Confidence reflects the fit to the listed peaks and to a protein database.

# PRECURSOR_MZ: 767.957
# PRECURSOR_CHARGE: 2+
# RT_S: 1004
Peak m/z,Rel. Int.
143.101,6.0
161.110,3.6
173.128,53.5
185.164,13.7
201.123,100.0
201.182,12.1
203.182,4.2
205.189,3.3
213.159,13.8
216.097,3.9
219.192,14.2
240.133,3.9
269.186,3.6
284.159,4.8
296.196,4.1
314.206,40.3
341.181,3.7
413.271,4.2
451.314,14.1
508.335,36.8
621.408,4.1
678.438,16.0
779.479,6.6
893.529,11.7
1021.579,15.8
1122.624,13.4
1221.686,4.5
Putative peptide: TVIVTGANTGIGK(+304.21)
Confidence: firm
Cleavages seen: 10 of 12; Neutral mass: 1533.899 Da
Assigned peaks:
ion	m/z
b2	201.12
a2	173.13
b3	314.21
y2	508.34
y4	678.44
y8	1021.58
y1	451.31
int VI	213.16
int VI-CO	185.16
y9	1122.62
y6	893.53
y5	779.48
y10	1221.69
b4	413.27
y3	621.41
b3-H2O	296.20
int NT	216.10

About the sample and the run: The proteins had been digested by trypsin. Instrument = Q Exactive.